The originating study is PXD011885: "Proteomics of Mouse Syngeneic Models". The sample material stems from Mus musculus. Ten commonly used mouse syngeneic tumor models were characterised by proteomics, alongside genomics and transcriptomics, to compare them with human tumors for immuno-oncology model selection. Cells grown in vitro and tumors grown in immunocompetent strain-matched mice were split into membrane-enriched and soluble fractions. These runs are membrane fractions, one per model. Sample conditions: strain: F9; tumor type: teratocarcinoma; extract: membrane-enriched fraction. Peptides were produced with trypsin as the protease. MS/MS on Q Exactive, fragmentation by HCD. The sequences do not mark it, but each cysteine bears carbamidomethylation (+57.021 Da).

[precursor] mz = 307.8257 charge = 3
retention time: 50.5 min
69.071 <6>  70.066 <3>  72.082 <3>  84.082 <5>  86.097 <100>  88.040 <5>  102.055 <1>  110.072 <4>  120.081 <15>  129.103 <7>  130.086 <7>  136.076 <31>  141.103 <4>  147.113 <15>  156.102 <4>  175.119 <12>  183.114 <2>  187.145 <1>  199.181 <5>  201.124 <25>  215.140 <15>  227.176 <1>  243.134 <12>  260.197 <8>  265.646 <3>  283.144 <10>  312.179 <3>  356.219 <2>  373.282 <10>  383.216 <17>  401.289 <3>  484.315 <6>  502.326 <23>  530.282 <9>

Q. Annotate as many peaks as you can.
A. y1 +R at 175.119; y2 +H at 312.179; y3 +A at 383.216; y4 +F at 530.282; y4++ at 265.646; a1 at 88.040; a2 at 201.124; immonium L/I at 86.097; immonium H at 110.072; immonium F at 120.081; immonium Y at 136.076

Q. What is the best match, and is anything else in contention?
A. DIYFAHR
Chance of being right: 95%

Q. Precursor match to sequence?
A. Against the calculated m/z of 307.8241, the error is +5.2 ppm.